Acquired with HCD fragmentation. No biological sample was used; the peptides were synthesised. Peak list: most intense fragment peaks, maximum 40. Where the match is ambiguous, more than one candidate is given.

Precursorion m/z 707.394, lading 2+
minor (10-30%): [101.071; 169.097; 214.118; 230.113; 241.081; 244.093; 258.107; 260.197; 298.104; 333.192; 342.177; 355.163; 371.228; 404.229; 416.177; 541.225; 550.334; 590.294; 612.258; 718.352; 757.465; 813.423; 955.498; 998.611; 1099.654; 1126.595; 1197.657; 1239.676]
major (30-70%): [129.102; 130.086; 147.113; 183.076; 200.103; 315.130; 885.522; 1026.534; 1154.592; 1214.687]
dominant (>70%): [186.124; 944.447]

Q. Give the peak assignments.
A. 147.113: y(1) +K, 260.197: y(2) +L, 757.465: y(6), 885.522: y(7) +Q, 998.611: y(8) +L, 1099.654: y(9) +T, 550.334: y(9)^2, 1214.687: y(10) +D, 200.103: b(2) +AQ, 315.130: b(3) +D, 416.177: b(4) +T, 813.423: b(7) +LQR, 1026.534: b(9) +VN, 1154.592: b(10) +Q, 129.102: y(1)-18, 130.086: y(1)-17, 371.228: y(3)-17, 1197.657: y(10)-17, 183.076: b(2)-17, 298.104: b(3)-17, 1126.595: a(10), 244.093: internal QD, 101.071: imm. Q

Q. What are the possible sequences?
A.
1. AQDTLQRVNQLK	99%
Another precursor seems to contribute: NVQEPEQGEAWK (2+), giving 214.118: b(2), 333.192: y(2), 342.177: b(3), 404.229: y(3), 590.294: y(5), 718.352: y(6), 944.447: y(8)